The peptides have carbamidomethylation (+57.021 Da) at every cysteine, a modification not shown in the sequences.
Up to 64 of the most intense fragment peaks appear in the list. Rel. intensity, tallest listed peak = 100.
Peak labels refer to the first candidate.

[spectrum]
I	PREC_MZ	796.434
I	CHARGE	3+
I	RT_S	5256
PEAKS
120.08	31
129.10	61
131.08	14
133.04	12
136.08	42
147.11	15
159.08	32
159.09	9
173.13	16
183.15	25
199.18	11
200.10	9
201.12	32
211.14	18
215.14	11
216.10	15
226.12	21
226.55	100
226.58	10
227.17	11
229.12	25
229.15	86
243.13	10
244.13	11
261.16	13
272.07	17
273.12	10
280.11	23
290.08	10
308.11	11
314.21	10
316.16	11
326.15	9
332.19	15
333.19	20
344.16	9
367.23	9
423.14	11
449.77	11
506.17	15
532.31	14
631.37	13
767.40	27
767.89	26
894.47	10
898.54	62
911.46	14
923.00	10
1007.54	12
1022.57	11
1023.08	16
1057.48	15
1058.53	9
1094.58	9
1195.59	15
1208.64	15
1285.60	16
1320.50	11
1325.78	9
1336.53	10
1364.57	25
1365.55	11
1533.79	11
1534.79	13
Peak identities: y1 +K at 147.11, y2 +N at 261.16, y2(2+) at 131.08, y3 +A at 332.19, y5 +SI at 532.31, y6 +V at 631.37, y9 +PGI at 898.54, y9(2+) at 449.77, y13 at 1325.78, y19(2+) at 1022.57, b2 +TG at 159.08, b3 +G at 216.10, b4 +G at 273.12, b5 +A at 344.16, y1-H2O at 129.10, y2-NH3 at 244.13, b5-H2O at 326.15, a5 at 316.16, internal PGIV at 367.23, Imm-F at 120.08, y19(2+) iso1 at 1023.08
Suggested sequence: TGGGASLEFLEGKELPGIVSIANK (prob. 90%)
Modified residues: none; Molecular formula: C106H175N27O35; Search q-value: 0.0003; From protein: Phosphoglycerate kinase (pgk, H9UA74); Protein positions: 374-397; Cleavage: one end was not made by the enzyme

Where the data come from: The sample derives from Fervidobacterium pennivorans DSM 9078. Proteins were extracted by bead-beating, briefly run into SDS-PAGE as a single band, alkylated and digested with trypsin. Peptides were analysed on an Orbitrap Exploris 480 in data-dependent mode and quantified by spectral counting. Conditions of this sample: strain: DSM 9078; genome: CP003260. Cleaved with trypsin. Which instrument? Orbitrap Exploris 480.